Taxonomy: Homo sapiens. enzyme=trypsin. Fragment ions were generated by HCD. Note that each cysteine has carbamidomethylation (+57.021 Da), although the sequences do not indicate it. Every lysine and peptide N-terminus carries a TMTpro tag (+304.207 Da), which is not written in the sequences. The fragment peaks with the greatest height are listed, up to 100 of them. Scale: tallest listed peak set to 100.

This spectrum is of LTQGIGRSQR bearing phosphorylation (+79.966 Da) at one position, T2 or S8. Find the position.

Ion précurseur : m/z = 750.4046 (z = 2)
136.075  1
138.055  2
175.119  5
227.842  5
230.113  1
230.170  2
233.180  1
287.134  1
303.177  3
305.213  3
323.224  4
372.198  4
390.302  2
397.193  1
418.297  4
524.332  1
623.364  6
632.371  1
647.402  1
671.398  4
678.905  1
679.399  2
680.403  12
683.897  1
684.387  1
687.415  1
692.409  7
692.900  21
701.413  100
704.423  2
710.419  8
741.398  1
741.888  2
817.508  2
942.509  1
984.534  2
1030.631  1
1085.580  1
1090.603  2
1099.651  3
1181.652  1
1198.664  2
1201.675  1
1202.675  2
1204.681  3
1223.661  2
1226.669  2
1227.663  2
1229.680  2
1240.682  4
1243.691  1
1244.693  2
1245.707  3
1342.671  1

Compatible with b4+ at 704.423, b5+ at 817.508 and b7+ at 1030.631: S8. Not compatible: T2. Answer: S8 (LTQGIGRS[Phospho]QR).

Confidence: near certain
Interpreted peaks: y1+ = 175.119; TQ internal = 230.113; TQG internal = 287.134; y2+ = 303.177; intact tag = 305.213; y3-H3PO4+ = 372.198; a1+ = 390.302; b1+ = 418.297; b3+ = 647.402; prec-H3PO4++ = 701.413; b4+ = 704.423; prec-H2O++ = 741.398; prec-NH3++ = 741.888; b5+ = 817.508; y9-H3PO4+ = 984.534; b7+ = 1030.631; b8-H3PO4+ = 1099.651